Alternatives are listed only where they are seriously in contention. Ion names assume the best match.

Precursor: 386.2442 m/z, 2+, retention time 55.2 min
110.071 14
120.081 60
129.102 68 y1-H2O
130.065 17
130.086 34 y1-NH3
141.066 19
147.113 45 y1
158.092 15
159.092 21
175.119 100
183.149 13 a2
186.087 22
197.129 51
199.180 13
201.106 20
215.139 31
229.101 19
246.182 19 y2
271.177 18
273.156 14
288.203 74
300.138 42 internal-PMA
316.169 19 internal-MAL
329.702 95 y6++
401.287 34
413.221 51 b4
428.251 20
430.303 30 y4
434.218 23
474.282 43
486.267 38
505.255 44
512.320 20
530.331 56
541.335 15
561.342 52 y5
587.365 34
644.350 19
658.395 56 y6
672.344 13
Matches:
  LPMALVK	0.50
  LPMAIVK	0.50
Likely co-fragmented peptide: KADIIIAAMGR [z=3] - y1 175.119, b4 428.251, y4 434.218, y5 505.255, b5 541.335

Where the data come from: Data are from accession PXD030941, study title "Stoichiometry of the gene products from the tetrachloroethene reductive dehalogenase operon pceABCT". Sample species: Dehalobacter restrictus. The proteins had been digested by trypsin. Fragment spectra were generated by HCD and measured on Orbitrap Exploris 480.